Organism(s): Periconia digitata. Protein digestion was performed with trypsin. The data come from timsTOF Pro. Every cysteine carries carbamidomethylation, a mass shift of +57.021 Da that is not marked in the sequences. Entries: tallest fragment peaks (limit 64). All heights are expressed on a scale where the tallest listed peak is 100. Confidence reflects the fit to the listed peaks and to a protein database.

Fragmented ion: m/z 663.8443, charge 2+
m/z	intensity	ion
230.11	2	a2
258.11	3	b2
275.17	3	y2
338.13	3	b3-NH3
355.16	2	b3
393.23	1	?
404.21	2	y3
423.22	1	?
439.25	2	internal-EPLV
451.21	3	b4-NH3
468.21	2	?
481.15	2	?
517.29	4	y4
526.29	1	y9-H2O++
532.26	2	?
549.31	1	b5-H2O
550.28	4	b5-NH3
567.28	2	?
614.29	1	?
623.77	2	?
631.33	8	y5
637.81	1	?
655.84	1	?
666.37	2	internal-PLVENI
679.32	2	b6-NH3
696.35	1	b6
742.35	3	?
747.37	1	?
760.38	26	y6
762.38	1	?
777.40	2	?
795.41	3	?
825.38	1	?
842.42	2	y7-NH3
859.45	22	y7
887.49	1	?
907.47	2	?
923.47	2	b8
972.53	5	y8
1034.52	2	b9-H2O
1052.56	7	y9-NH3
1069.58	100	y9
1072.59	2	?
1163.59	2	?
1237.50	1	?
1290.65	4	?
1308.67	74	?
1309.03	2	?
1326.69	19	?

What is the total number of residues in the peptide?
Peptide length = 11 residues.

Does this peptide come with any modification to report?
No reportable modification.

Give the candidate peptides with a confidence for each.
QEPLVENIEQK
Est. probability: 99%

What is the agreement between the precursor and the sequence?
Using the theoretical m/z of 663.8486, one obtains an error of -6.5 ppm.

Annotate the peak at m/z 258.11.
Ion: b2. m/z: 258.11. Corresponds to the first 2 residues (QE), charge 1+.

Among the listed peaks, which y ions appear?
y2, y3, y4, y5, y6, y7, y8 and y9.

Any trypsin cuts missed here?
Missed sites: 0.